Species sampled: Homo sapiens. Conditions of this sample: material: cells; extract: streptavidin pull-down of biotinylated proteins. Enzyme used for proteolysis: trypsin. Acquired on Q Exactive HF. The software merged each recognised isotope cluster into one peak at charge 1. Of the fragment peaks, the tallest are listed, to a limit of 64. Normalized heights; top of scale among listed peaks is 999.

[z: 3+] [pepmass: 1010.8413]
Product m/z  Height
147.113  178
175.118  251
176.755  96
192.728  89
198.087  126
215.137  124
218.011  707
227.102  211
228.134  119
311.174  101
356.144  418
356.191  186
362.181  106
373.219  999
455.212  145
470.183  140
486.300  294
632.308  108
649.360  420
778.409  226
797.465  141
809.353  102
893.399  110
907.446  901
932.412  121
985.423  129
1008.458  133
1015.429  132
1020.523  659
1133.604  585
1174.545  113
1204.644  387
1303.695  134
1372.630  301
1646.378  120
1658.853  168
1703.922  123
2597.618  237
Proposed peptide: SDIKDENETILNPEEVALLEEYIPTR - 90%
Elemental formula: C132H212N32O49; Precursor neutral mass: 3029.502 Da
Assigned peaks: 175.118 -> y1+, 215.137 -> int. TI, 227.102 -> int. PE, 228.134 -> int. LN, 356.144 -> int. PEE, 356.191 -> y3-NH3+, 373.219 -> y3+, 455.212 -> int. PEEV, 470.183 -> int. NPEE, 486.300 -> y4+, 649.360 -> y5+, 778.409 -> y6+, 907.446 -> y7+, 1015.429 -> b9-NH3+, 1020.523 -> y8+, 1133.604 -> y9+, 1204.644 -> y10+, 1303.695 -> y11+, 1372.630 -> b12+, 1658.853 -> y14+